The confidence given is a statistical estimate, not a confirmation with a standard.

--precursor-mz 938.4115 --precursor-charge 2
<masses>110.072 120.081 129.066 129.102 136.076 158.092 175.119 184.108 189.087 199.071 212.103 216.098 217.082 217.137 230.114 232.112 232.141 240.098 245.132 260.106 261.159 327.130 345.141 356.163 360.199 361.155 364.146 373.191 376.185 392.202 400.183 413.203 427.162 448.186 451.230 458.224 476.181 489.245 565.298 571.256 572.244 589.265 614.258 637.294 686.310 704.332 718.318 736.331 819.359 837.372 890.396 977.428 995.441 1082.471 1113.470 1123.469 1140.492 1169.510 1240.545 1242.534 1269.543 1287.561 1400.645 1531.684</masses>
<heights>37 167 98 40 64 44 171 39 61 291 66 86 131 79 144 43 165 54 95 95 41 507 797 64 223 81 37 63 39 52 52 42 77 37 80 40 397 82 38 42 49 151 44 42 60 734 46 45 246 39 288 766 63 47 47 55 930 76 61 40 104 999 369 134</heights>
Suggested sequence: DTQMLFYSADSQEQGR - 0.99
Mods: none
Share of listed intensity explained: 88%
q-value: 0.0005
Protein match: Glycine--tRNA ligase (LOC118263057, A0A9R0CVK4)
Organism: Spodoptera frugiperda
Observed mass: 1874.808 Da
Identified fragments: 175.12 is y1 | 232.14 is y2 | 360.20 is y3 | 489.25 is y4 | 704.33 is y6 | 819.36 is y7 | 890.40 is y8 | 977.43 is y9 | 1140.49 is y10 | 1287.56 is y11 | 1400.65 is y12 | 1531.68 is y13 | 217.08 is b2 | 345.14 is b3 | 476.18 is b4 | 589.27 is b5 | 736.33 is b6 | 158.09 is y1-NH3 | 1123.47 is y10-NH3 | 1269.54 is y11-H2O | 199.07 is b2-H2O | 327.13 is b3-H2O | 571.26 is b5-H2O | 572.24 is b5-NH3 | 718.32 is b6-H2O | 189.09 is a2 | 448.19 is a4 | 212.10 is int(TQ-H2O) | 216.10 is int(SQ) | 217.14 is int(ML-CO) | 230.11 is int(TQ) | 232.11 is int(QM-CO) | 245.13 is int(ML) | 260.11 is int(QM) | 261.16 is int(LF) | 361.16 is int(TQM) | 373.19 is int(QML) | 392.20 is int(MLF) | 120.08 is immonium F | 136.08 is immonium Y

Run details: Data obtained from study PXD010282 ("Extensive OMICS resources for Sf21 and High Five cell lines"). Species listed for the study: Spodoptera frugiperda and Trichoplusia ni. Experimental condition: strain: Sf21; material: cells; extract: tryptic peptides, high pH reversed-phase prefractionated; method: MaxQuant Andromeda peak list, HCD FTMS. The peptides result from digestion with trypsin. Note that fragments of known charge are reported as if singly charged.